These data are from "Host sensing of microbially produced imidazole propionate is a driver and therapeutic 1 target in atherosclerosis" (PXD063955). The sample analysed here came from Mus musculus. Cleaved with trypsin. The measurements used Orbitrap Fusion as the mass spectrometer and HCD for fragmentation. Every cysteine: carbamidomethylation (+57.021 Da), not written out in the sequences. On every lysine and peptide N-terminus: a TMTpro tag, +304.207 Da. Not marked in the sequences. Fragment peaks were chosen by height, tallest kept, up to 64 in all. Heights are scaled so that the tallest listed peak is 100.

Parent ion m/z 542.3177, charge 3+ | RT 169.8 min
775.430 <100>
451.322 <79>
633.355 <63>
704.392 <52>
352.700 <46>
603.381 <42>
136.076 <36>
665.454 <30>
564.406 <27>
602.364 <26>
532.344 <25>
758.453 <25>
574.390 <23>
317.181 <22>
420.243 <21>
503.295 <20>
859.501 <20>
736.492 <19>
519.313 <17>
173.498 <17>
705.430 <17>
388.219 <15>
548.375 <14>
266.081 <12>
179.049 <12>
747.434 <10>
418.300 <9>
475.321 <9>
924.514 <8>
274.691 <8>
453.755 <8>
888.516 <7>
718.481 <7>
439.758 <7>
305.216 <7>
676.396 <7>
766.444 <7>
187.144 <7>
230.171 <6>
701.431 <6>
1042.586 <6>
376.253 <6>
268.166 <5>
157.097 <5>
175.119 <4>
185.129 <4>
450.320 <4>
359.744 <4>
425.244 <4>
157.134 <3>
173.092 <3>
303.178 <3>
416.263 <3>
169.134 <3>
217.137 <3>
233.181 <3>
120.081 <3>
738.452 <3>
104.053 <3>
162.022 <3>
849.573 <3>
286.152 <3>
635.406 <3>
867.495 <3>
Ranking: {"LNAYTGVVSLQR": "99%"}
Chemical formula: C66[13C]7H122N18[15N]2O21
Calculated monoisotopic mass: 1623.9269 Da
Cleavages seen: 11 of 11
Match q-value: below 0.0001
Protein match: Fibulin-2 (Fbln2, P37889)
Residues: 1172-1183
Taxon: Mus musculus
Identified fragments:
- 175.119: y(1)
- 303.178: y(2)
- 416.263: y(3)
- 503.295: y(4)
- 602.364: y(5)
- 701.431: y(6)
- 758.453: y(7)
- 859.501: y(8)
- 418.300: b(1)
- 532.344: b(2)
- 603.381: b(3)
- 766.444: b(4)
- 867.495: b(5)
- 924.514: b(6)
- 286.152: y(2)-NH3
- 738.452: a(4)
- 136.076: immonium Y
- 305.216: whole tag